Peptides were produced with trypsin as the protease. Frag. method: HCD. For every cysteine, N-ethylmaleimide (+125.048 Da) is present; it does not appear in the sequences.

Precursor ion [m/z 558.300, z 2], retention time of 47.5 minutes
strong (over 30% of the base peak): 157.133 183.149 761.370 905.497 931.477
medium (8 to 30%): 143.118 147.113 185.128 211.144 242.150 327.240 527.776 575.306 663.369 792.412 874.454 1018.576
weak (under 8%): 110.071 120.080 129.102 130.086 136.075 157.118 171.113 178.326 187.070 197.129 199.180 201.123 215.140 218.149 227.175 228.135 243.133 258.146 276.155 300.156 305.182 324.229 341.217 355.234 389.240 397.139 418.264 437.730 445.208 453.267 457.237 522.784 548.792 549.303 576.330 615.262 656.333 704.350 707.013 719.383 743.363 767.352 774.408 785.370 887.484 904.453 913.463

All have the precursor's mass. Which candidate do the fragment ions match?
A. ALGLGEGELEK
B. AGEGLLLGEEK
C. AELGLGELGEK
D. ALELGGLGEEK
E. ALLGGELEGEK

Choose A, ALGLGEGELEK. Matched b and y ions stand at 13 for A, 4 for B, 4 for C, 6 for D and 9 for E.

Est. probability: 99%
Labelled peaks:
ion	m/z
y1-18	129.102
y1-17	130.086
internal LG-28	143.118
y1	147.113
a2	157.133
internal LG	171.113
b2	185.128
internal GE	187.070
internal EL-28	215.140
internal GLG	228.135
b3	242.150
internal EL	243.133
y2-18	258.146
y2	276.155
internal LGE	300.156
a4	327.240
internal LGLG	341.217
b4	355.234
y3	389.240
y8^2	437.730
y9-18^2	457.237
y10^2	522.784
parent-18^2	549.303
y5	575.306
y6	704.350
y7-18	743.363
y7	761.370
y8	874.454
y9-18	913.463
y9	931.477